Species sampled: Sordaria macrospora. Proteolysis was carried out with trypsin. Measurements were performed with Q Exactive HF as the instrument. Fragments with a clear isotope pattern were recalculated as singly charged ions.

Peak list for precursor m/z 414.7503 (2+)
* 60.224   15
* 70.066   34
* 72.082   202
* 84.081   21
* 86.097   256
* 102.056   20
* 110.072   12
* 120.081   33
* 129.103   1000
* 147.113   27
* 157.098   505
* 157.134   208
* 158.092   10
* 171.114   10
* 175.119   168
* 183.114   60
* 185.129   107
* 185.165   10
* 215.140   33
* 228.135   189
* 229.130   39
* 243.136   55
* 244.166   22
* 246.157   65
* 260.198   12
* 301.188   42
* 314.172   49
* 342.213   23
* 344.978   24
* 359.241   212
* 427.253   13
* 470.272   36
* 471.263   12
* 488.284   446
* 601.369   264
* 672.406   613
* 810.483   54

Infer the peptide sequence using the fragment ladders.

Since the precursor at m/z 414.7503 has charge 2+, its neutral mass is 827.486 Da.

Start at 19.018 (water plus a proton) and follow the y series from the C-terminus:
y1 175.119: +156.101 = R
y2 246.157: +71.038 = A
y3 359.241: +113.084 = L/I
y4 488.284: +129.043 = E
y5 601.369: +113.085 = L/I
y6 672.406: +71.037 = A
How far from the last y ion to MH+? 156.09 = a gap consistent with R, or G + V

For the b series, read from the N-terminus and start from a proton (1.007):
b(n) 157.098: +156.091 = a gap consistent with R, or G + V
b(n) 228.135: +71.037 = A

These steps get as far as {156.091}ALELAR, leaving the gaps open. L stands for leucine or isoleucine, which have the same mass.

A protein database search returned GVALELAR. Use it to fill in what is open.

Gap 156.091 -> GV (156.090)
Peptide mass: 827.487 Da (calculated).

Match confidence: high
Fragment ions: imm V (72.082) | imm L/I (86.097) | imm E (102.056) | a2 (129.103) | b2 (157.098) | internal AL-CO (157.134) | y1-NH3 (158.092) | internal VA (171.114) | y1 (175.119) | internal AL (185.129) | internal LE-CO (215.140) | b3 (228.135) | y2-NH3 (229.130) | internal LE (243.136) | y2 (246.157) | y5²⁺ (301.188) | internal ALE (314.172) | y3-NH3 (342.213) | y3 (359.241) | internal ALEL (427.253) | y4-H2O (470.272) | y4 (488.284) | y5 (601.369) | y6 (672.406)